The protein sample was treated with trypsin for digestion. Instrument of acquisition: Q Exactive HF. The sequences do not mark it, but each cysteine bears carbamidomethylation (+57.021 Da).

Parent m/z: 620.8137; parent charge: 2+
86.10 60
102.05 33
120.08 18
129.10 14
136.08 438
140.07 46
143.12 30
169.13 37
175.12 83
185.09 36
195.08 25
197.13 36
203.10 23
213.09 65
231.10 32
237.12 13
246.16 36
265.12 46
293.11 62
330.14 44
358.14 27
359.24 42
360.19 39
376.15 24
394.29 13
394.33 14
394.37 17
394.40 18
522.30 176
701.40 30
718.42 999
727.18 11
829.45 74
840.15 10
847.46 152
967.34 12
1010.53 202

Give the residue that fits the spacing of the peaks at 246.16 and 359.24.
Peak-to-peak difference 113.08; matches leucine or isoleucine (L/I), residue mass 113.08.

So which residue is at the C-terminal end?
Arginine [R].

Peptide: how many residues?
Residues: 10.

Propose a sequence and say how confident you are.
1. ETYEPVYLAR - firm

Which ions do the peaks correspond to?
718.42	y6
136.08	imm. Y
1010.53	y8
522.30	y4
847.46	y7
175.12	y1
829.45	y7-H2O
213.09	b2-H2O
293.11	internal YE
86.10	imm. L/I
265.12	internal TY
359.24	y3
360.19	internal PVY
169.13	internal PV-CO
246.16	y2
197.13	internal PV
102.05	a1
231.10	b2
701.40	y6-NH3
376.15	b3-H2O
203.10	a2
237.12	internal TY-CO

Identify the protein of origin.
VPS13C protein, putative (A0A5K4EB16), residues 1064 to 1073; it is shared, with other genes numbering 2.

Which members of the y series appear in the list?
y1, y2, y3, y4, y6, y7 and y8.

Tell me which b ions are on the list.
b2.